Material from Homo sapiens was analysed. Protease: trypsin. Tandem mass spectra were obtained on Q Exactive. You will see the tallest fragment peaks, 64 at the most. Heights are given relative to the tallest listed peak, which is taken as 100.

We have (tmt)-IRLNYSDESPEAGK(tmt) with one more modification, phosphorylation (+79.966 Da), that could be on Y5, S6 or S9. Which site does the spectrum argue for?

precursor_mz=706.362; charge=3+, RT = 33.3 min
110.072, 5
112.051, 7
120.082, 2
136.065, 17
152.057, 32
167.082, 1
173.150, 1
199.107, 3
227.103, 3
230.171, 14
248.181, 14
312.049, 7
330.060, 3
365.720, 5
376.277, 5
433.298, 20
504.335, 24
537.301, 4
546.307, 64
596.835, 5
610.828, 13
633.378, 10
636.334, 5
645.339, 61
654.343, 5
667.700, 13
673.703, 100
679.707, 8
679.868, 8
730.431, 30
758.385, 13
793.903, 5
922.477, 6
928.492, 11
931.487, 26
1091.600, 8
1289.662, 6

(tmt)-IRLNYSDES(ph)PEAGK(tmt), modified at S9. Fits S9, not S6: b7(2+) at 546.307, b8(2+) at 610.828 and b7 at 1091.600. A modification at S9 accounts for b7(2+) at 546.307, b8(2+) at 610.828 and b7 at 1091.600, whereas one at Y5 does not.

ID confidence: almost certain
Peak assignments: int. PE-CO at 199.107, int. PE at 227.103, intact tag at 230.171, y5(2+) at 365.720, y1 at 376.277, y2 at 433.298, y3 at 504.335, b7-H2O(2+) at 537.301, b7(2+) at 546.307, b8(2+) at 610.828, y4 at 633.378, b9-H3PO4(2+) at 645.339, precursor-H3PO4(3+) at 673.703, y5 at 730.431, b11-H3PO4(2+) at 758.385, b12-H3PO4(2+) at 793.903, y7-H3PO4 at 928.492, b7 at 1091.600, b9-H3PO4 at 1289.662